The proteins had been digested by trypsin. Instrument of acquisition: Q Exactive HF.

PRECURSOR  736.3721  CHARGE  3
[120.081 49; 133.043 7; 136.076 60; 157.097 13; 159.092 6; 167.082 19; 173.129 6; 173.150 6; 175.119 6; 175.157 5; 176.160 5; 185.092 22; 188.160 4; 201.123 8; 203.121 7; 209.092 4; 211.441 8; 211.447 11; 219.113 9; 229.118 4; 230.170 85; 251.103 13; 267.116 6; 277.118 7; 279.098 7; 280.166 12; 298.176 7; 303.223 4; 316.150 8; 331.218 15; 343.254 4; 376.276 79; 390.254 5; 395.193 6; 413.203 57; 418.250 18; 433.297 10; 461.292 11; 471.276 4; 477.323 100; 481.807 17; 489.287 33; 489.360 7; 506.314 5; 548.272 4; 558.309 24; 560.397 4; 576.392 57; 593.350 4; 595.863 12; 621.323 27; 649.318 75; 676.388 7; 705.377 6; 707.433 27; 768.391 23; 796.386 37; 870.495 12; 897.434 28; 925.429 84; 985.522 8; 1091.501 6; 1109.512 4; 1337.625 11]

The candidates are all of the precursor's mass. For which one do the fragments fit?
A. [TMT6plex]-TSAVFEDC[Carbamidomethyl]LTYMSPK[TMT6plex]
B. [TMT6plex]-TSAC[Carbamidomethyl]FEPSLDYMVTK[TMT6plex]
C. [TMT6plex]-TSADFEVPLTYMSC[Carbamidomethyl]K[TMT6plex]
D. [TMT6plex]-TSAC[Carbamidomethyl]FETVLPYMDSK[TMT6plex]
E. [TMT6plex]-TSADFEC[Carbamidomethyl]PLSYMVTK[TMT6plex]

B = [TMT6plex]-TSAC[Carbamidomethyl]FEPSLDYMVTK[TMT6plex].

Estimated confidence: 90%
Fragment ions:
y1: 376.276
y2: 477.323
y3: 576.392
y4: 707.433
y5: 870.495
y6: 985.522
b1: 331.218
b2: 418.250
b3: 489.287
b4: 649.318
b5: 796.386
b6: 925.429
b8: 1109.512
b10: 1337.625
b3-H2O: 471.276
b8-H2O: 1091.501
a1: 303.223
a2: 390.254
a3: 461.292
a4: 621.323
a5: 768.391
a6: 897.434
internal PS-CO: 157.097
internal PS-H2O: 167.082
internal SL-CO: 173.129
internal PS: 185.092
internal SL: 201.123
internal LD: 229.118
internal DY-CO: 251.103
internal FE: 277.118
internal DY: 279.098
internal PSL-H2O: 280.166
internal PSL: 298.176
internal SLD: 316.150
internal PSLD: 413.203
imm F: 120.081
imm C(cam): 133.043
imm Y: 136.076
intact tag: 230.170